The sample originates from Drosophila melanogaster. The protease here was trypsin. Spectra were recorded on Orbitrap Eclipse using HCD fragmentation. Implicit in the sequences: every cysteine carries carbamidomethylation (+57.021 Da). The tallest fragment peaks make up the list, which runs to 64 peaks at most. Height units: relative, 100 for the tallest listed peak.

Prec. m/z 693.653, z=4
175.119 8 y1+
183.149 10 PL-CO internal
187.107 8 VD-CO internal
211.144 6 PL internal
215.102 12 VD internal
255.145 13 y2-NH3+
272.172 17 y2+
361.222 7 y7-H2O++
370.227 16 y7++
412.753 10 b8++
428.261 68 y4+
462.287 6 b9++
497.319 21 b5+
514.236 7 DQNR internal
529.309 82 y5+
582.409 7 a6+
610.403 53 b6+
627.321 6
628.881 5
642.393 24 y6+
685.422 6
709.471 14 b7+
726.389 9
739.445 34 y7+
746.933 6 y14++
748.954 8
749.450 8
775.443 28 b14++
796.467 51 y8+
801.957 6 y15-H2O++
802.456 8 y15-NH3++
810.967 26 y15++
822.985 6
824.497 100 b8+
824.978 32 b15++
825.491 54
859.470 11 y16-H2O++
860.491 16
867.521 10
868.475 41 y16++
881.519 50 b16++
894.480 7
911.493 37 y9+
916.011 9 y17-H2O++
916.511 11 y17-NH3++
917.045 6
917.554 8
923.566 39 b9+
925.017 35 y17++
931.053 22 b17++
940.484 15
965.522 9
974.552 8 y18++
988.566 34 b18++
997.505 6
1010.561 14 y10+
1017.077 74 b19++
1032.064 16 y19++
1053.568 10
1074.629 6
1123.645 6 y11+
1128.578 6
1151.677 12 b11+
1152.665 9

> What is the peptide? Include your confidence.
GRLVAIVDVIDQNRVLVDGPLTGVPR
Conf.: high

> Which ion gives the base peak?
m/z 824.497 is labelled b8+, which refers to the first 8 residues (GRLVAIVD), charge 1+.

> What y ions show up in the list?
y1, y2, y4, y5, y6, y7, y8, y9, y10, y11, y14, y15, y16, y17, y18 and y19.

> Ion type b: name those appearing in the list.
b5, b6, b7, b8, b9, b11, b14, b15, b16, b17, b18 and b19.

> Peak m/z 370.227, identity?
The ion y7++ gives the peak at m/z 370.227; it corresponds to the last 7 residues (PLTGVPR), charge 2+.